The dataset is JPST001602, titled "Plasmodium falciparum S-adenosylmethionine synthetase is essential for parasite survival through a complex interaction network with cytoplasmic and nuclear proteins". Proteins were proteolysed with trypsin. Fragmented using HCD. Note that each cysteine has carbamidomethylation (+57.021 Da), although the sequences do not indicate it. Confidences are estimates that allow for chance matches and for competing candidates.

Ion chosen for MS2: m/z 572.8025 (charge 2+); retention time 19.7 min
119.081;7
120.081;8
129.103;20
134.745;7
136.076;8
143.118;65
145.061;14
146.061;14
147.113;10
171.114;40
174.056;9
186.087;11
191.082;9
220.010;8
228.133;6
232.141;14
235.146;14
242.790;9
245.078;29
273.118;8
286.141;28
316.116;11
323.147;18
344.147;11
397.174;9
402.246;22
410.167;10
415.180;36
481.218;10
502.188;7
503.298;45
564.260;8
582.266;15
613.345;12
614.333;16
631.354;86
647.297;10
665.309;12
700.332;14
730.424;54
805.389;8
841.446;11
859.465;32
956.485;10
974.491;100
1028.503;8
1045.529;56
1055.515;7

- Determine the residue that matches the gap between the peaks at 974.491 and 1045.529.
  The residue matching the gap of 71.038 is alanine (A), residue mass 71.037.

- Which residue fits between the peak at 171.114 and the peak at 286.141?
  For a gap of 115.027, the match is aspartate (D), with residue mass 115.027.

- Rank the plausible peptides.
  {"VADEVQTGLGR": 0.99}

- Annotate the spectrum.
  143.118: a2; 171.114: b2; 228.133: internal VQ; 232.141: y2; 245.078: internal DE; 286.141: b3; 316.116: internal ADE; 344.147: internal DEV; 397.174: b4-H2O; 402.246: y4; 415.180: b4; 503.298: y5; 613.345: y6-H2O; 614.333: y6-NH3; 631.354: y6; 730.424: y7; 841.446: y8-H2O; 859.465: y8; 956.485: y9-H2O; 974.491: y9; 1028.503: y10-NH3; 1045.529: y10

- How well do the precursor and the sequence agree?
  The m/z calculates to 572.8015, so the error is +1.8 ppm.